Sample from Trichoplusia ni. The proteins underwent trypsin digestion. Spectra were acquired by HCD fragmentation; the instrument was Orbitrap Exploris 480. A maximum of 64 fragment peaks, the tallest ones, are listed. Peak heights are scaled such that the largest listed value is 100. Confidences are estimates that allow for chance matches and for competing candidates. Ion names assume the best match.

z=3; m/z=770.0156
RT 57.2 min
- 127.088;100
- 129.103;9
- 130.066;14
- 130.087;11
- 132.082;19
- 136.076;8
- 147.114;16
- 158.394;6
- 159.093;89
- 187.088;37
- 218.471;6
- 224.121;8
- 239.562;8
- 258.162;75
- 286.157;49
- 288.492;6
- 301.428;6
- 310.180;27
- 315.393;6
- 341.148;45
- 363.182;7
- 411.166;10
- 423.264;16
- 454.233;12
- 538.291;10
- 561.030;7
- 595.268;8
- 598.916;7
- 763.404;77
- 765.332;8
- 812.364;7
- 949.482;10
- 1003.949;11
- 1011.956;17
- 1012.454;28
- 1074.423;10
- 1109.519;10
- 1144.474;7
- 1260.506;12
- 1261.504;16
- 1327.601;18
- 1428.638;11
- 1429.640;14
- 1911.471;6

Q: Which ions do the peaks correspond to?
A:
147.11 → y1
310.18 → y2
423.26 → y3
538.29 → y4
763.40 → y6
949.48 → y7
1109.52 → y8
1327.60 → y10
1428.64 → y11
1011.96 → y16^2
286.16 → b2
129.10 → y1-H2O
130.09 → y1-NH3
454.23 → b3-H2O
258.16 → a2
341.15 → PQD internal
411.17 → DGHT internal
136.08 → imm Y
159.09 → imm W
1012.45 → y16^2 M+1
1429.64 → y11 M+1

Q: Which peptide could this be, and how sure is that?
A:
1. VWWVDGHTSMC(+57.02)WPQDLYK, probability 99%

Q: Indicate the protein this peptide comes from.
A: (E3-independent) E2 ubiquitin-conjugating enzyme (LOC113508721, A0A7E5X590), residues 653 to 670.